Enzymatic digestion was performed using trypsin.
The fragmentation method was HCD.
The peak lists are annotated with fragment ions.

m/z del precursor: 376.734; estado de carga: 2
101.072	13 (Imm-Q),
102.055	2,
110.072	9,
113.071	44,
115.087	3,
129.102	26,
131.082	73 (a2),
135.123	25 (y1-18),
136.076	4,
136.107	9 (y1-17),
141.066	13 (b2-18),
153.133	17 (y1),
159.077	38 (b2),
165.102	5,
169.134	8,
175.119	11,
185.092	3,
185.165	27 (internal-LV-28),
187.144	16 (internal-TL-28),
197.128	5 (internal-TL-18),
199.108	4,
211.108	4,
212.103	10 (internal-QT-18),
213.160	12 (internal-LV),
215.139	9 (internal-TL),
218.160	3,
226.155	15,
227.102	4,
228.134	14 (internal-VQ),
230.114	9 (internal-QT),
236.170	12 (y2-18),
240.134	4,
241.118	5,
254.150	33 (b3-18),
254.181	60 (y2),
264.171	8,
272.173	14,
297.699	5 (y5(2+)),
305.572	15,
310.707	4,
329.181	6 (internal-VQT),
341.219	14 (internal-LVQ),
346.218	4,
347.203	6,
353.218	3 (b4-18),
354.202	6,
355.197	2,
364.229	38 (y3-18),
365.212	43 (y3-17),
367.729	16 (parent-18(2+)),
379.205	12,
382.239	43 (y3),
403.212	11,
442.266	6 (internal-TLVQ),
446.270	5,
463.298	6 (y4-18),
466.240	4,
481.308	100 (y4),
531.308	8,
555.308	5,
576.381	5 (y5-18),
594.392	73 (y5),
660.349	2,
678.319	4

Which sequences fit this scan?
- GTLVQTK[+6.0201] [0.99]